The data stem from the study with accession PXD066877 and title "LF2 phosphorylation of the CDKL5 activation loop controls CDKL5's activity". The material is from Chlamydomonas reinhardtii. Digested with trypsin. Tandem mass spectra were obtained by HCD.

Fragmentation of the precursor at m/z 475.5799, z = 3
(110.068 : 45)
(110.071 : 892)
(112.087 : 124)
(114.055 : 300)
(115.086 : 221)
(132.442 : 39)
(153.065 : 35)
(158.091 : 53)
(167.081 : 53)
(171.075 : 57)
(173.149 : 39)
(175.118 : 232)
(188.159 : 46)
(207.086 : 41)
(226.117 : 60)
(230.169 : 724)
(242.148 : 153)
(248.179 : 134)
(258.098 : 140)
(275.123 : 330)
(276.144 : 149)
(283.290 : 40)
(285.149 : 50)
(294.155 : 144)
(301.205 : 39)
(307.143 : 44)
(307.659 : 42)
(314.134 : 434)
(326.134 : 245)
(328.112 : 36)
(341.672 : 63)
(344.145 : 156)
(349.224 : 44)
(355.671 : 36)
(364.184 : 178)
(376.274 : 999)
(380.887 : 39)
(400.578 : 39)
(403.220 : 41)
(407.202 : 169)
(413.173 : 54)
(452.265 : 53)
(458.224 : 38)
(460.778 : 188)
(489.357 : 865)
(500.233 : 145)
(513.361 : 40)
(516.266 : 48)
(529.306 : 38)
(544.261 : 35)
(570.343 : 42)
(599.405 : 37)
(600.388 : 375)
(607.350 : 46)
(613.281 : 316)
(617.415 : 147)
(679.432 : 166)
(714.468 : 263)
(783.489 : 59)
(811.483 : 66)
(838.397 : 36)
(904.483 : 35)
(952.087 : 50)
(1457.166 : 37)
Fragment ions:
- y1, 376.274
- immonium H, 110.071
- y2, 489.357
- tag ion, 230.169
- y3-NH3, 600.388
- internal HH, 275.123
- b6-H3PO4, 613.281
- b1, 114.055
- y4, 714.468
- y6-H3PO4^2+, 460.778
- b4, 407.202
- a3, 242.148
- y3, 617.415
- internal GVH, 294.155
- internal PQ, 226.117
- y5-H3PO4, 783.489
- b2, 171.075
- a5, 516.266
- y9-H3PO4^2+, 607.350
- y4-NH3^2+, 349.224
- b6-H3PO4^2+, 307.143
- y7-H3PO4^2+, 529.306
- y3-H2O, 599.405
- b8-H3PO4, 838.397
- b7-H3PO4^2+, 355.671
- b5, 544.261
- b2-H2O, 153.065
Rank 1: [Acetyl]-AGVHHS[Phospho]PQLK[TMT6plex] (99%)
Modified residues: acetylation on the N-terminus, phosphorylation on S6 and a TMT 6/10/11-plex tag on K10
Chemical formula: C57[13C]4H99N17[15N]O19P
Intensity explained: 65%
Backbone bonds with an ion: 8 of 9
Source protein: Uncharacterized protein (CHLRE_12g529700v5, A0A2K3D4Q8)
Protein positions: 2-11
Species: Chlamydomonas reinhardtii
Residues the ladder does not order: V3-H4